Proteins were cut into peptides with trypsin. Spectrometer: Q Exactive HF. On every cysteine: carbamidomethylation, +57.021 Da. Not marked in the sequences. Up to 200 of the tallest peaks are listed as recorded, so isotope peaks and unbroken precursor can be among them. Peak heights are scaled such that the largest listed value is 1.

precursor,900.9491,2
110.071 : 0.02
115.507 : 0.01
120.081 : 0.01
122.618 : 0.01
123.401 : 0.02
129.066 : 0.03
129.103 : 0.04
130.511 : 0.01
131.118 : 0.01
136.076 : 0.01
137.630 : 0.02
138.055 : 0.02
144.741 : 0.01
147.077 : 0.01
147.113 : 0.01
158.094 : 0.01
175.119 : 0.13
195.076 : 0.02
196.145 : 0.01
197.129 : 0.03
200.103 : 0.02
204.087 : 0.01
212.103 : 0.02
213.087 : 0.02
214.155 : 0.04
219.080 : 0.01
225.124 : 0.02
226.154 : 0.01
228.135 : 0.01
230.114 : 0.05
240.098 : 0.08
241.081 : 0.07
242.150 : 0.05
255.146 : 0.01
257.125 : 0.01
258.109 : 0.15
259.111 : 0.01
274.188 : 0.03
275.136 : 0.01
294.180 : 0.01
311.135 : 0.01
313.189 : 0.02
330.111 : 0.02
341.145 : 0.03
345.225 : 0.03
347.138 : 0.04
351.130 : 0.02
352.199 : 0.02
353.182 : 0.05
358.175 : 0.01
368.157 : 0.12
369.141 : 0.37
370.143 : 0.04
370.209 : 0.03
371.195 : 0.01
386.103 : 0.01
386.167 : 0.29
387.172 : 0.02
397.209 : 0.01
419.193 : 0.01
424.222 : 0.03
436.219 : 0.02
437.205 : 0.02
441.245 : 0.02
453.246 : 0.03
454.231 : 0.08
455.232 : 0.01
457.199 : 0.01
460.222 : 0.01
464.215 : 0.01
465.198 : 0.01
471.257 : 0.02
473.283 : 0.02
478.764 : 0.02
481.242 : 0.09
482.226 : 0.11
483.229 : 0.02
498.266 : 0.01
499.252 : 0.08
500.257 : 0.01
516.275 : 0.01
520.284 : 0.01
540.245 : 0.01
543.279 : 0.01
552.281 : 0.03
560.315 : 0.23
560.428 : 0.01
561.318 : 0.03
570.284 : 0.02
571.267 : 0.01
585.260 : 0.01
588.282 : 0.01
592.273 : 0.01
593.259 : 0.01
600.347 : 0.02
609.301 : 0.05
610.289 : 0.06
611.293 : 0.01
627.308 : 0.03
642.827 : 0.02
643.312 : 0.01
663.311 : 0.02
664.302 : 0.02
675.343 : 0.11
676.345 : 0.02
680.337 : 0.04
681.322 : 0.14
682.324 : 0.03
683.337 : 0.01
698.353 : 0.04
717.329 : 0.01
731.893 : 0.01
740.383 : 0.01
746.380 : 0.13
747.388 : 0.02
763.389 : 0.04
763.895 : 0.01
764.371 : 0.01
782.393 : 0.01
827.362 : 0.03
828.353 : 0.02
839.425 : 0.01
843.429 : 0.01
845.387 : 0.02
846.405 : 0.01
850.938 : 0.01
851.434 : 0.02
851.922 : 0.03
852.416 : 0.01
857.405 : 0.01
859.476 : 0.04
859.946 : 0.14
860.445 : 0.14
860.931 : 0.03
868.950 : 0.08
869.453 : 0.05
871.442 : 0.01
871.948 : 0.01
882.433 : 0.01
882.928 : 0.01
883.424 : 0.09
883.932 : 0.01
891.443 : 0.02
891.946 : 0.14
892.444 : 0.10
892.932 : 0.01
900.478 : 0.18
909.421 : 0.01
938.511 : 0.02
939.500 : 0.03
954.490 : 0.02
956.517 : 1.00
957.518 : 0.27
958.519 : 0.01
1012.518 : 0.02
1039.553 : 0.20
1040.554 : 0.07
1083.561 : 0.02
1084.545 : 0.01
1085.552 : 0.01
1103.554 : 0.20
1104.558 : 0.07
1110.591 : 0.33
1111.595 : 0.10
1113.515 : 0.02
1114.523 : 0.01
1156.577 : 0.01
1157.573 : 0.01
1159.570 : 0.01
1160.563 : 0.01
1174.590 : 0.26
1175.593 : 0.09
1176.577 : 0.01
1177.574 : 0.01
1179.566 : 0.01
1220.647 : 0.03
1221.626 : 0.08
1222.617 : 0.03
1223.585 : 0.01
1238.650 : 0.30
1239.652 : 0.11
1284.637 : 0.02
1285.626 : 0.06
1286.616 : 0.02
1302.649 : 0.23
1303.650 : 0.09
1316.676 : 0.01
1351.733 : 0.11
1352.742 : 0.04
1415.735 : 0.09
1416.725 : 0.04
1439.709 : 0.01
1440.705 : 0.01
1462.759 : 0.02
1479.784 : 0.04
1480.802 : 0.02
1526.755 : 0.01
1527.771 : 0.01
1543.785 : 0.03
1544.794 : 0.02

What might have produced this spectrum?
QEQIQAM(+15.99)PLADSQAVR [very high, 99%]

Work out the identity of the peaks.
158.094 y1-NH3+ | 175.119 y1+ | 200.103 int. QA | 214.155 int. QI-CO | 219.080 int. AM(+15.99) | 230.114 a2+ | 240.098 b2-H2O+ | 241.081 b2-NH3+ | 242.150 int. QI | 258.109 b2+ | 259.111 b2+ M+1 | 274.188 y2+ | 313.189 int. IQA | 345.225 y3+ | 347.138 int. QAM(+15.99) | 353.182 int. EQI-H2O | 358.175 a3+ | 368.157 b3-H2O+ | 369.141 b3-NH3+ | 370.143 b3-NH3+ M+1 | 370.209 int. QIQ | 371.195 int. EQI | 386.167 b3+ | 387.172 b3+ M+1 | 397.209 int. PLAD | 441.245 int. QIQA | 460.222 int. IQAM(+15.99) | 471.257 a4+ | 473.283 y4+ | 478.764 y9++ | 481.242 b4-H2O+ | 482.226 b4-NH3+ | 483.229 b4-NH3+ M+1 | 499.252 b4+ | 500.257 b4+ M+1 | 520.284 y10-CH4SO++ | 552.281 y10++ | 560.315 y5+ | 561.318 y5+ M+1 | 609.301 b5-H2O+ | 610.289 b5-NH3+ | 611.293 b5-NH3+ M+1 | 627.308 b5+ | 642.827 y12-H2O++ | 643.312 y12-NH3++ | 675.343 y6+ | 676.345 y6+ M+1 | 680.337 b6-H2O+ | 681.322 b6-NH3+ | 682.324 b6-NH3+ M+1 | 698.353 b6+ | 746.380 y7+ | 747.388 y7+ M+1 | 763.389 y14-H2O++ | 763.895 y14-H2O++ M+1 | 828.353 b7-NH3+ | 845.387 b7+ | 868.950 p-CH4SO++ | 869.453 p-CH4SO++ M+1 | 891.946 p-H2O++ | 892.444 p-H2O++ M+1 | 938.511 y9-H2O+ | 956.517 y9+ | 957.518 y9+ M+1 | 958.519 y9+ M+2 | 1039.553 y10-CH4SO+ | 1040.554 y10-CH4SO+ M+1 | 1085.552 y10-H2O+ | 1103.554 y10+ | 1104.558 y10+ M+1 | 1110.591 y11-CH4SO+ | 1111.595 y11-CH4SO+ M+1 | 1156.577 y11-H2O+ | 1157.573 y11-H2O+ M+1 | 1174.590 y11+ | 1175.593 y11+ M+1 | 1223.585 b11-H2O+ | 1238.650 y12-CH4SO+ | 1239.652 y12-CH4SO+ M+1 | 1284.637 y12-H2O+ | 1285.626 y12-NH3+ | 1302.649 y12+ | 1303.650 y12+ M+1 | 1351.733 y13-CH4SO+ | 1352.742 y13-CH4SO+ M+1 | 1415.735 y13+ | 1479.784 y14-CH4SO+ | 1526.755 y14-NH3+ | 1527.771 y14-NH3+ M+1 | 1543.785 y14+ | 1544.794 y14+ M+1